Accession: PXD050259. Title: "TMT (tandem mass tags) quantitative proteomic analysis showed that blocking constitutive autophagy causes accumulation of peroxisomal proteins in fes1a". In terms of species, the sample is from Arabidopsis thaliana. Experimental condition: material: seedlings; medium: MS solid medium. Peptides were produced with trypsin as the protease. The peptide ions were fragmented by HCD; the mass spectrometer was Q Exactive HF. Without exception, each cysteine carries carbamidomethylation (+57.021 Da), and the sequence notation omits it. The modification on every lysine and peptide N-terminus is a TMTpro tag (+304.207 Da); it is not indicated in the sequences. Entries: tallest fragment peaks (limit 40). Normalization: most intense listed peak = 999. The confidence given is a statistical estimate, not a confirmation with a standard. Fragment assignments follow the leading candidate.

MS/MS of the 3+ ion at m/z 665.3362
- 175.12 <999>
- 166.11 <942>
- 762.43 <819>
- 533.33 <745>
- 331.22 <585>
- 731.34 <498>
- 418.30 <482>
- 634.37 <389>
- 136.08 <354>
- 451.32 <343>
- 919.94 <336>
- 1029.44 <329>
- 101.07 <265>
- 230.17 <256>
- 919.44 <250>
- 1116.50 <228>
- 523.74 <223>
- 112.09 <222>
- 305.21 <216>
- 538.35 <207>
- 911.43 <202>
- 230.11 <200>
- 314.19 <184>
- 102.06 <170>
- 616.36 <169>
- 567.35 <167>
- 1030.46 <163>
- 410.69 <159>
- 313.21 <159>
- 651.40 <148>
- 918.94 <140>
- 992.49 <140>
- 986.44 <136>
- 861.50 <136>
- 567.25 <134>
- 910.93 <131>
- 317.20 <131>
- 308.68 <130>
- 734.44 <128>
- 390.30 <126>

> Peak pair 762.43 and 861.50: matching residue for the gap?
A difference of 99.07 is observed; it matches valine (V), residue mass 99.07.

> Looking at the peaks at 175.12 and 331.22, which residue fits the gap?
The spacing of 156.10 matches arginine (R), whose residue mass is 156.10.

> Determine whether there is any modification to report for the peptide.
Modifications to report: none.

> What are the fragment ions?
175.12 → y_1
166.11 → y_2^2
762.43 → b_4
533.33 → b_2
331.22 → y_2
731.34 → y_12^2
418.30 → b_1
634.37 → b_3
1029.44 → y_8-NH3
101.07 → immonium Q
523.74 → y_8^2
112.09 → immonium R-NH3
305.21 → cleaved tag
230.11 → int. TQ
314.19 → y_2-NH3
102.06 → immonium E
616.36 → b_3-H2O
410.69 → y_6^2
313.21 → y_2-H2O
861.50 → b_5
567.25 → y_9^2
734.44 → a_4
390.30 → a_1

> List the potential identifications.
  IDTQVSPEEMNDRR, probability 99%

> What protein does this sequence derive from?
Dihydroxy-acid dehydratase, chloroplastic (DHAD, Q9LIR4), residues 562 to 575; it is shared, with other genes numbering 1.

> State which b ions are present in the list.
b1, b2, b3, b4 and b5.

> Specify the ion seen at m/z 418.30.
m/z 418.30 represents b_1, namely the first residue (I), charge 1+.